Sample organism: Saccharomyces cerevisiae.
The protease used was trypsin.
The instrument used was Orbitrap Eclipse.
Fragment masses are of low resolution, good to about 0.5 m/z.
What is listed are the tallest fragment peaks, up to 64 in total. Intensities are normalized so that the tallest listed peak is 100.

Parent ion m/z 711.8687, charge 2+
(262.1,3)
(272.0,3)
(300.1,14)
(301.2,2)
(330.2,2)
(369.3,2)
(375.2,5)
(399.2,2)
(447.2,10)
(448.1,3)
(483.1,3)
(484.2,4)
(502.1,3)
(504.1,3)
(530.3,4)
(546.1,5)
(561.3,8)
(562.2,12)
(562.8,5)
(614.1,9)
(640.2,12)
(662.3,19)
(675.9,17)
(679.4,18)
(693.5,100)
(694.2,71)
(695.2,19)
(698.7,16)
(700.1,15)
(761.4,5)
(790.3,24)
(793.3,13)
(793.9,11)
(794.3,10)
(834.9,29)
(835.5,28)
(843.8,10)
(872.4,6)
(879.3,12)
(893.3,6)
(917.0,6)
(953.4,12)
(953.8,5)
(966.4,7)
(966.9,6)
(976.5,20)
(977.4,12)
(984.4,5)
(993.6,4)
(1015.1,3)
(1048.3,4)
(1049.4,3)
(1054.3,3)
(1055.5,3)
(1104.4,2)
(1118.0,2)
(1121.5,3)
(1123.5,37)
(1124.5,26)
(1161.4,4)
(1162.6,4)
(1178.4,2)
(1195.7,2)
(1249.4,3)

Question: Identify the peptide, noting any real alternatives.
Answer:
* LWFWGATWISR | 99%

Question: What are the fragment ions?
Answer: 262.1 y2, 300.1 b2, 375.2 y3, 447.2 b3, 448.1 b3 isotope, 561.3 y4, 562.2 y9++, 662.3 y5, 761.4 b6, 790.3 y7, 976.5 y8, 977.4 y8 isotope, 1123.5 y9, 1124.5 y9 isotope, 1161.4 b9

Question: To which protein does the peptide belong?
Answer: U3 small nucleolar RNA-associated protein 4 (UTP4, Q06679), residues 646 to 656.